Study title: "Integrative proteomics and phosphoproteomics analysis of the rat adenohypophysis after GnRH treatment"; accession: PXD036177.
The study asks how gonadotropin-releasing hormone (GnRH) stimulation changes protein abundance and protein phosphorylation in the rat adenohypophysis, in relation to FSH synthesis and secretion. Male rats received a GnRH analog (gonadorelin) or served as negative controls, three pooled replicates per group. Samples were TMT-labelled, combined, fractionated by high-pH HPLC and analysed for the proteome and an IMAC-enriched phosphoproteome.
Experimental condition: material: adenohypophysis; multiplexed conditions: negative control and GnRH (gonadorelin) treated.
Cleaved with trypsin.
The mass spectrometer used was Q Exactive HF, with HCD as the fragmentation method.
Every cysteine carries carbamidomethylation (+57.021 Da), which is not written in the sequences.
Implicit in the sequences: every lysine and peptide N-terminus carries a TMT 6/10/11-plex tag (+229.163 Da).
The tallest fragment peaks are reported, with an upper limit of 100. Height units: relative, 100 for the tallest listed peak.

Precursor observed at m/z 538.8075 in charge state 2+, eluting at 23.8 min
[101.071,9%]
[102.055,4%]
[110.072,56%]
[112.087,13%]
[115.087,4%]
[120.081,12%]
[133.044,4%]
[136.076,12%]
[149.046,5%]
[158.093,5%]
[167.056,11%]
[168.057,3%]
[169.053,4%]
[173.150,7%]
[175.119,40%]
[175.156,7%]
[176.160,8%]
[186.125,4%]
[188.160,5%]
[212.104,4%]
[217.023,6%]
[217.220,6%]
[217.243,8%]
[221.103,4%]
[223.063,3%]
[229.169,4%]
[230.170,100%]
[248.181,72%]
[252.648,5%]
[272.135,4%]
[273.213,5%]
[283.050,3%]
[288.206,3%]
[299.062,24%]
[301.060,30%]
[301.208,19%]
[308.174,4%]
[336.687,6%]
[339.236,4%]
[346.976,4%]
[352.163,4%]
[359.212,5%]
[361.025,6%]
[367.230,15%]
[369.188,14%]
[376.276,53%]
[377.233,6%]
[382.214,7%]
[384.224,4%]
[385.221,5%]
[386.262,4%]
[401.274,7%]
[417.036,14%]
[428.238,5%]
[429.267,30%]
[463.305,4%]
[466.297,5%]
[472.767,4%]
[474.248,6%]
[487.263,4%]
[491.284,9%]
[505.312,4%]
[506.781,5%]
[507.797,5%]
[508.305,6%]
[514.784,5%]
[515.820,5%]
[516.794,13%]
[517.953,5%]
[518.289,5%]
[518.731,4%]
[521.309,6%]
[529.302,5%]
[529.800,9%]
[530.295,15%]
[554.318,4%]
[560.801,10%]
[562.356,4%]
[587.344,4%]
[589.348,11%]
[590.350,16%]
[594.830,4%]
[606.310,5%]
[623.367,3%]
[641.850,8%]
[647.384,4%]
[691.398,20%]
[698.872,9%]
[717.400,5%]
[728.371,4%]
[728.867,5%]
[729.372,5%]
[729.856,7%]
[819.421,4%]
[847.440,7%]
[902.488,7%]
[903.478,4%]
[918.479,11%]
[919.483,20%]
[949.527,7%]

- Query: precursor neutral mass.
  Computed: 1075.600 Da. Method: (m/z − 1.00728) × 2.

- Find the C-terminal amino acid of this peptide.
  R (arginine).

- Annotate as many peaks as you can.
  112.087 imm. R-17, 120.081 imm. F, 158.093 y1-17, 175.119 y1, 230.170 whole tag, 272.135 y2-17, 369.188 y3-17, 487.263 y4, 491.284 b2, 529.800 precursor-18^2, 530.295 precursor-17^2, 562.356 a3, 590.350 b3, 691.398 b4, 902.488 b6

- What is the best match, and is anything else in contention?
  FNVTPNR [95%]